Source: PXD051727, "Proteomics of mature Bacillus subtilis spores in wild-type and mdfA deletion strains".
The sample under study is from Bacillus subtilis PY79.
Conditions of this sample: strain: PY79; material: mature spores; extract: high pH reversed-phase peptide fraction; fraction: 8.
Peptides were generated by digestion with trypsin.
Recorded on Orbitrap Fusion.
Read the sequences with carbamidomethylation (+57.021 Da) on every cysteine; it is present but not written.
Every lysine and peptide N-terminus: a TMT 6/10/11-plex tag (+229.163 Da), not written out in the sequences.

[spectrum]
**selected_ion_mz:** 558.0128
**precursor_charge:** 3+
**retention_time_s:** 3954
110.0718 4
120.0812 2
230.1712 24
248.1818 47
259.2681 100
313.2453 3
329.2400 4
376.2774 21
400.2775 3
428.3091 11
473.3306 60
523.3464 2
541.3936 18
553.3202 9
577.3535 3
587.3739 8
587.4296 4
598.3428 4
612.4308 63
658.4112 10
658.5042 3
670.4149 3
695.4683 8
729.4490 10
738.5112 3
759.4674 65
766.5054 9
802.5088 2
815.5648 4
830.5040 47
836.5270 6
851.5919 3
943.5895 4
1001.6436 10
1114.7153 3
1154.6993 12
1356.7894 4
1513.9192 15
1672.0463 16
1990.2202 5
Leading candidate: VVIAM(+15.99)ALAANPK
ID confidence: 0.99
Calculated monoisotopic mass: 1671.0159 Da
Cleavages seen: 11 of 11
From protein: Oligopeptide transport ATP-binding protein OppD (oppD, P24136)
Residues: 167-178
Protein's organism: Bacillus subtilis
What each peak is: b5 = 759.4674; b4 = 612.4308; y2 = 473.3306; b6 = 830.5040; tag ion = 230.1712; y1 = 376.2774; b3 = 541.3936; b2 = 428.3091; y4 = 658.4112; y5 = 729.4490; b6-CH4SO = 766.5054; y3 = 587.3739; b5-CH4SO = 695.4683; b7 = 943.5895; b1 = 329.2400; a6 = 802.5088